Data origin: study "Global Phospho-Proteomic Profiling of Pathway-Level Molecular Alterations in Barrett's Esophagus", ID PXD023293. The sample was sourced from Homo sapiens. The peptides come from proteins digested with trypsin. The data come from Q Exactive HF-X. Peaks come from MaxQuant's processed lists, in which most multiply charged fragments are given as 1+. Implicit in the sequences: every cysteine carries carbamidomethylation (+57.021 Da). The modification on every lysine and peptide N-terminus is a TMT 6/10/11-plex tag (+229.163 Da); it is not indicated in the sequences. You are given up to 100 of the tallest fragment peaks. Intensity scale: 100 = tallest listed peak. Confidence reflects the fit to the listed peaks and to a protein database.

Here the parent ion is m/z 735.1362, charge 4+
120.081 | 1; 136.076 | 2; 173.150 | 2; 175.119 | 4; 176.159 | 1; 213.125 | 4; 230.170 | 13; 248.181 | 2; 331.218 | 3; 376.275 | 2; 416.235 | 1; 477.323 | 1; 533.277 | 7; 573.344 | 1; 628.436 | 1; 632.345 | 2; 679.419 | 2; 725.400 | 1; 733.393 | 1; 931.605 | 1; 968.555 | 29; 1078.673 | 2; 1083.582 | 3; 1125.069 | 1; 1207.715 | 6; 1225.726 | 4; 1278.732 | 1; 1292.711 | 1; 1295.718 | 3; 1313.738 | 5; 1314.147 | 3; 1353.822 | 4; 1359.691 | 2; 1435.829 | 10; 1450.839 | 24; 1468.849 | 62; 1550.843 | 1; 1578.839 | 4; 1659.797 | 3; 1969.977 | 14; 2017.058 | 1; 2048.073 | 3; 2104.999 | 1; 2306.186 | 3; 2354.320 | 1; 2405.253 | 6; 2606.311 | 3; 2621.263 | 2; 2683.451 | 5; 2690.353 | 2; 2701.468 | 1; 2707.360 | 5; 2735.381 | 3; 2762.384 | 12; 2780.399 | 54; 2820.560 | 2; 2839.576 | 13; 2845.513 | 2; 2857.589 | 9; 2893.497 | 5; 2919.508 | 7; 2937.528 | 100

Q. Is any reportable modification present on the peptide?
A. No.

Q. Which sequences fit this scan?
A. TSDVTSTKGNEFEDYCLKR, very high

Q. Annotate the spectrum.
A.
175.12: y1
968.56: y5
1083.58: y6
1359.69: y8
1659.80: y11
2017.06: y12
2306.19: y15
2405.25: y16
331.22: b1
533.28: b3
632.35: b4
733.39: b5
1278.73: b8
725.40: b10^2
1578.84: b11
1969.98: b14
628.44: y3-17
1550.84: a11
2937.53: precursor
120.08: imm F
136.08: imm Y
230.17: intact tag

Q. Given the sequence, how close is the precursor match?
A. The theoretical m/z is 735.1362, which gives an error of 0.0 ppm.

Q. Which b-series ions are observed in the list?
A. b1, b3, b4, b5, b8, b10, b11 and b14.

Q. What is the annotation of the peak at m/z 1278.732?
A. The signal at m/z 1278.732 corresponds to b8, namely the first 8 residues (TSDVTSTK), charge 1+.